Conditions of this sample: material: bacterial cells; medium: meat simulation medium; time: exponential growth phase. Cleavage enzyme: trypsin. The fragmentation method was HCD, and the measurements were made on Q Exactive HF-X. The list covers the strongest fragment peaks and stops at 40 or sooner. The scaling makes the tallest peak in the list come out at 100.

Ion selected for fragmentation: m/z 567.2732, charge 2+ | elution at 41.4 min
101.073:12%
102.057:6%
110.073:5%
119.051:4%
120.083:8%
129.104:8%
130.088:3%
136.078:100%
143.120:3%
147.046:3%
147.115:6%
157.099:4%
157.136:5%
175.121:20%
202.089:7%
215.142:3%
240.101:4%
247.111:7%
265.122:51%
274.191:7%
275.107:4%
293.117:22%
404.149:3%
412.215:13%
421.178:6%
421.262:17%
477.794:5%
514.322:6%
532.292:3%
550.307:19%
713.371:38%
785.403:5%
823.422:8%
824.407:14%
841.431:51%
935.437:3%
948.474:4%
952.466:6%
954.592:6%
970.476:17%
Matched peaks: Imm-Y at 136.078 | a2 at 265.122 | y6 at 841.431 | y5 at 713.371 | b2 at 293.117 | y1 at 175.121 | y4 at 550.307 | y3 at 421.262 | y7 at 970.476 | y6-NH3 at 824.407 | y6-H2O++ at 412.215 | Imm-Q at 101.073 | Imm-F at 120.083 | y6-H2O at 823.422 | y2 at 274.191 | y7-H2O at 952.466 | b3 at 421.178 | Imm-E at 102.057 | b2-H2O at 275.107 | b3-NH3 at 404.149 | y4-H2O at 532.292
Assignment: YEQYEFVR
ID confidence: 99%
Modified residues: none; Theoretical neutral mass: 1132.5189 Da; Matched intensity: 82%; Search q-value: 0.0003; From protein: CDP-glycerol:poly(Glycerophosphate) glycerophosphotransferase (C122C_1347, A0ABM9V7V1); Location: 628-635; Species: Leuconostoc gasicomitatum; Precursor neutral mass: 1132.532 Da; Residues the ladder does not order: none